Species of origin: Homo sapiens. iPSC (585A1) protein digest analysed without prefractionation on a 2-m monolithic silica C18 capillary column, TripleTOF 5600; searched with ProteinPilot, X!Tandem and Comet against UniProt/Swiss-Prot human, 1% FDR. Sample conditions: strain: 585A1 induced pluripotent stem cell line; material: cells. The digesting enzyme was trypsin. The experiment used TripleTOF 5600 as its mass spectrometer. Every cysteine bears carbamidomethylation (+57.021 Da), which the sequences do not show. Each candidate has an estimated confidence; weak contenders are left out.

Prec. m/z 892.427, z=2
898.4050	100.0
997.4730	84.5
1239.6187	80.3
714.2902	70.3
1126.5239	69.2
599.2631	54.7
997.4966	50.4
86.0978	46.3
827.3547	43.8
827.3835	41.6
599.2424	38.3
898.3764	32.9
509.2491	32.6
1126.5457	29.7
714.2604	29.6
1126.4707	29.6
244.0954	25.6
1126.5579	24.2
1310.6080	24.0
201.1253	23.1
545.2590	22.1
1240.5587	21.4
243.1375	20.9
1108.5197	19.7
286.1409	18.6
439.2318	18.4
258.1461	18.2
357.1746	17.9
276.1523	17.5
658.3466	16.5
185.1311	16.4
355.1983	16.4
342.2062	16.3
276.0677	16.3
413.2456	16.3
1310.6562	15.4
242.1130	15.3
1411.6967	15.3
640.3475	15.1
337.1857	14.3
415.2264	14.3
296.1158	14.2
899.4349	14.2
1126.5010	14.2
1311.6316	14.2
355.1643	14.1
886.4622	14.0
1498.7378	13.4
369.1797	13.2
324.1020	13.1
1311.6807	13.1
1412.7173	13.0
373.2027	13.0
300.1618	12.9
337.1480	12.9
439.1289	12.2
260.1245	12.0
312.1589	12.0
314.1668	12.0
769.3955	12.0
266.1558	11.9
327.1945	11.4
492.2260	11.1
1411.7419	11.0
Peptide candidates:
* GDLSTALEVAIDCYEK	99%
PTMs: only the fixed ones
Calculated mass: 1782.8346 Da
Matched intensity: 46%
Backbone bonds with an ion: 11 of 15
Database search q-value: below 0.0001
From protein: Leucine-rich PPR motif-containing protein, mitochondrial (LRPPRC, P42704)
Position in protein: 836-851
Organism: Homo sapiens
Measured neutral mass: 1782.839 Da
Ion assignments: y2 = 276.1523, y4 = 599.2424, y5 = 714.2902, y6 = 827.3547, y7 = 898.4050, y8 = 997.4730, y9 = 1126.5010, y10 = 1239.6187, y11 = 1310.6080, y12 = 1411.6967, y13 = 1498.7378, b3 = 286.1409, b6 = 545.2590, b7 = 658.3466, b9 = 886.4622, y9-H2O = 1108.5197, b4-H2O = 355.1643, a3 = 258.1461, internal STA-H2O = 242.1130, internal STA = 260.1245, internal LEV = 342.2062, internal DCY = 439.1289, imm. L/I = 86.0978